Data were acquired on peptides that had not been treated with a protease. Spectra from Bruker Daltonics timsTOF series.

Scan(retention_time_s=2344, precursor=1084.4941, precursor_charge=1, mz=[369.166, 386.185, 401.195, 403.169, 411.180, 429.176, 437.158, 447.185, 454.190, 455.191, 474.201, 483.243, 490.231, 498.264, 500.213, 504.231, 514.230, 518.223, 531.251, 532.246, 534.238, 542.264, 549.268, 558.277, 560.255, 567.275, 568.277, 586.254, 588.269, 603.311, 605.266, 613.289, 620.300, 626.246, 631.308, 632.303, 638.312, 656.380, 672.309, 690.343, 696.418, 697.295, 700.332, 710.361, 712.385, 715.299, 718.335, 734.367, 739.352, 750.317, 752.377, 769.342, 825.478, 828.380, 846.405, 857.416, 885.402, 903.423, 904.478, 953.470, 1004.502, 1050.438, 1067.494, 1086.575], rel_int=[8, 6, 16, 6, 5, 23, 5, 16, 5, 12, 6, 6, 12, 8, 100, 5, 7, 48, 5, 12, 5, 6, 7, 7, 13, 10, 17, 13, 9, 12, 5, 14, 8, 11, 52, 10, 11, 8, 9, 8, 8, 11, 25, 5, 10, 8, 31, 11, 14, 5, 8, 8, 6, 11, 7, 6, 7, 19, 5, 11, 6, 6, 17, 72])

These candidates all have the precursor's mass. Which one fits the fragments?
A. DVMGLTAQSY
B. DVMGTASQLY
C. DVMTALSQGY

C (DVMTALSQGY). Matched b and y ions stand at 3 for A, 4 for B and 10 for C.

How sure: firm
Matched peaks:
447.19: b4
454.19: y4
490.23: a5
500.21: b5-H2O
518.22: b5
549.27: y5-H2O
567.28: y5
603.31: a6
613.29: b6-H2O
620.30: y6-H2O
631.31: b6
632.30: b6+i
638.31: y6
690.34: a7
700.33: b7-H2O
718.34: b7
739.35: y7
828.38: b8-H2O
846.41: b8
885.40: b9-H2O
903.42: b9